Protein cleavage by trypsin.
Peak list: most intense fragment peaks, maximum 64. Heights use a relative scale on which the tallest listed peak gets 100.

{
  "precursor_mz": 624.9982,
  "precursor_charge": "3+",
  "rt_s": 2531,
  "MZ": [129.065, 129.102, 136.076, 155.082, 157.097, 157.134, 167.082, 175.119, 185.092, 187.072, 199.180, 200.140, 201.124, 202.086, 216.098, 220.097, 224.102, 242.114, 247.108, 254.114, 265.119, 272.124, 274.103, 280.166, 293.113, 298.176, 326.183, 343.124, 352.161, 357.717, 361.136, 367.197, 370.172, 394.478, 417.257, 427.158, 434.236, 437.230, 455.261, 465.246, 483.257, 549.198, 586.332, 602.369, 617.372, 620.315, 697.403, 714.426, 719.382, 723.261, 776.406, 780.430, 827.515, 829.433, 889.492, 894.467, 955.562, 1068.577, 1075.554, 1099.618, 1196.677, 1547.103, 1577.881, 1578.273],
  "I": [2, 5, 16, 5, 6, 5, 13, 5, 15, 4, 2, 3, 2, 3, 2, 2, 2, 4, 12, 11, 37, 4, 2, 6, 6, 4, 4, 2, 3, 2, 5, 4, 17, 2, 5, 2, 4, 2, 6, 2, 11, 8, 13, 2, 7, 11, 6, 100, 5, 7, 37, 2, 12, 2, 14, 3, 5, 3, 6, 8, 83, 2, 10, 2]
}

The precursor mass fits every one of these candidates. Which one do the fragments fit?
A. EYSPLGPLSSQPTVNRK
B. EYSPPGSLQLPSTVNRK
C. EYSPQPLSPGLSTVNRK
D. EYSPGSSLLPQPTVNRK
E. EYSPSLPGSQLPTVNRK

EYSPSLPGSQLPTVNRK, listed as E.

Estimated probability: 0.99
Assigned peaks: y1-H2O at 129.102, imm Y at 136.076, int PG at 155.082, int SP-CO at 157.097, int SP-H2O at 167.082, int SP at 185.092, int SL at 201.124, int SQ at 216.098, int PGS-H2O at 224.102, int PGS at 242.114, int SPS-H2O at 254.114, a2 at 265.119, int SPS at 272.124, int PSL-H2O at 280.166, b2 at 293.113, int PSL at 298.176, y6 2+ at 357.717, int PGSQ at 370.172, y3 at 417.257, int PGSQL at 483.257, y5 at 617.372, y6-NH3 at 697.403, y6 at 714.426, y7 at 827.515, y8 at 955.562, y10 at 1099.618, y11 at 1196.677